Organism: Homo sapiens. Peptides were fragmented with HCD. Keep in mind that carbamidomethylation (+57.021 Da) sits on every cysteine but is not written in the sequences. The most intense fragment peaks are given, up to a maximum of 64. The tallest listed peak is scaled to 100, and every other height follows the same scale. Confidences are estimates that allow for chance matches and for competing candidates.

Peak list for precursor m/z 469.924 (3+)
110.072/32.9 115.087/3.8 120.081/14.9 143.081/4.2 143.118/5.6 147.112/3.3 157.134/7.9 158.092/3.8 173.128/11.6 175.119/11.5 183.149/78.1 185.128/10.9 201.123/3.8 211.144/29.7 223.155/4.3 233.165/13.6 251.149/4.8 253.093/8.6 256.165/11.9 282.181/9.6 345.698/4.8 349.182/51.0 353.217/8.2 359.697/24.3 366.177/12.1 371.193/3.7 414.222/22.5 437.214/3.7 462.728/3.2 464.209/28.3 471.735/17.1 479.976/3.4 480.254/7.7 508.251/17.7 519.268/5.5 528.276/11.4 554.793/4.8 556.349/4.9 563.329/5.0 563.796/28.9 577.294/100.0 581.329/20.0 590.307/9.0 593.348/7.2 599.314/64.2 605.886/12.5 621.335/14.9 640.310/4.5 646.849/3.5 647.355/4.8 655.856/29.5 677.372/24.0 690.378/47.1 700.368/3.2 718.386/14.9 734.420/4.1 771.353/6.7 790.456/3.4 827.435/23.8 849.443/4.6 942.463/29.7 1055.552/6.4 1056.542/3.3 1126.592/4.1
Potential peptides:
1. PLAAIDHILDSSR, 99%
Chemical formula: C61H102N18O20
Theoretical neutral mass: 1406.7518 Da
Share of listed intensity explained: 81%
Protein match: E3 ubiquitin-protein ligase MGRN1 (MGRN1, O60291)
Residues: 429-441
Taxon: Homo sapiens
Neutral mass: 1406.750 Da
Residues the ladder does not order: none
Interpreted peaks: 110.072 immonium H, 115.087 int AA-CO, 143.081 int AA, 157.134 int LA-CO, 158.092 y1-NH3, 175.119 y1, 183.149 a2, 185.128 int LA, 211.144 b2, 223.155 int HI-CO, 251.149 int HI, 253.093 int DH, 256.165 int LAA, 282.181 b3, 349.182 y3, 353.217 b4, 359.697 b7++, 366.177 int IDH, 371.193 int AAID, 414.222 y7++, 437.214 int AIDH, 462.728 y8-H2O++, 464.209 y4, 471.735 y8++, 519.268 y9-H2O++, 528.276 y9++, 554.793 y10-H2O++, 563.796 y10++, 577.294 y5, 581.329 b6, 590.307 y11-H2O++, 599.314 y11++, 646.849 y12-H2O++, 647.355 y12-H2O++ iso1, 655.856 y12++, 690.378 y6, 718.386 b7, 827.435 y7, 942.463 y8, 1055.552 y9, 1126.592 y10